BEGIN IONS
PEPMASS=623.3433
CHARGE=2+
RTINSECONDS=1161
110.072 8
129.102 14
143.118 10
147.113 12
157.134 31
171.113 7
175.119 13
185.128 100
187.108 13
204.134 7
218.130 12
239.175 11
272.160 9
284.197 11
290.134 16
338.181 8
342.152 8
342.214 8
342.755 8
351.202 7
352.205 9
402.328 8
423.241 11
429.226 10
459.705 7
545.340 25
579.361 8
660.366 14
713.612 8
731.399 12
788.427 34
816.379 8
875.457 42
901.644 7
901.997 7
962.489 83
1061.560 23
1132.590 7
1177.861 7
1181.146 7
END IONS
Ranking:
- IAVSSGADGK[GG]VK | near certain
Explained intensity: 70%
Bond coverage: 9 of 11
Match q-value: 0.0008
Taxon: Phaffia rhodozyma
Residues whose order the peaks leave open: G9-V11
Annotation: 185.128 b2, 962.489 y9, 875.457 y8, 788.427 y7, 157.134 a2, 545.340 y4, 1061.560 y10, 660.366 y5, 129.102 y1-H2O, 187.108 int(VS), 147.113 y1, 731.399 y6, 284.197 b3, 429.226 y8-H2O(2+), 143.118 int(AV-CO), 342.214 int(K[GG]V), 1132.590 y11, 171.113 int(AV)

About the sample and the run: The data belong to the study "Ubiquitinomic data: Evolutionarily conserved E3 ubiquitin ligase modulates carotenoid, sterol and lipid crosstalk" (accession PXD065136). Species of origin: Phaffia rhodozyma. The study asks how the E3 ubiquitin ligase PTR1 regulates carotenoid, sterol and lipid metabolism in the astaxanthin-producing yeast Xanthophyllomyces dendrorhous. Ubiquitinated peptides from wild-type strain CBS 6938 cells were compared with those from a PTR1-disrupted mutant. Conditions of this sample: strain: CBS 6938; genotype: wild type; material: cells; time: 12 h culture; extract: K-ε-GG ubiquitin remnant peptide enrichment. The proteins underwent trypsin digestion. Peptides were fragmented with HCD and the spectra were recorded on Q Exactive HF-X.